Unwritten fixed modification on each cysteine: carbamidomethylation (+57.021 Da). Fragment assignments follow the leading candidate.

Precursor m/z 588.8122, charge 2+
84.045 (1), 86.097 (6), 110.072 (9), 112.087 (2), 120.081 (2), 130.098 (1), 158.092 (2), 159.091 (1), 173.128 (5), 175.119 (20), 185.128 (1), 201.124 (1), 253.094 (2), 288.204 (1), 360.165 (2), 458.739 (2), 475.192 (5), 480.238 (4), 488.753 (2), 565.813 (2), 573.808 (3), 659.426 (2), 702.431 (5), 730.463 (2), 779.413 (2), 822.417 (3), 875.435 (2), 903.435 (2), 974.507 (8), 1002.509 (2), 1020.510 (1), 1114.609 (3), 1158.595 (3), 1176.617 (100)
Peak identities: 86.10 = imm L/I, 110.07 = imm H, 112.09 = imm R-NH3, 158.09 = y1-NH3, 173.13 = a2, 175.12 = y1, 201.12 = b2, 475.19 = b4, 480.24 = y8-NH3++, 488.75 = y8++, 702.43 = y6, 822.42 = y7-NH3, 903.44 = b8, 974.51 = a9, 1002.51 = b9, 1176.62 = parent
Peptide matches:
1. SLHDAIMIVR plus a sodium ion in place of a proton (+21.982 Da), site not determined [40%]
Precursor neutral mass: 1175.610 Da

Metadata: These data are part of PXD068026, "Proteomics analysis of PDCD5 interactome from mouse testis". This one is from Mus musculus. PDCD5 immunoprecipitation from testis; SDS-PAGE, in-gel reduction, alkylation and trypsin digestion; C18 StageTip cleanup; nano-LC on 25 cm C18 column, 30 min gradient; Q Exactive Plus, HCD, data-dependent acquisition. Conditions of this sample: material: testis; genotype: wild type; extract: PDCD5 immunoprecipitate. Protease used: trypsin. Which instrument? Q Exactive Plus. Fragments with a clear isotope pattern were recalculated as singly charged ions.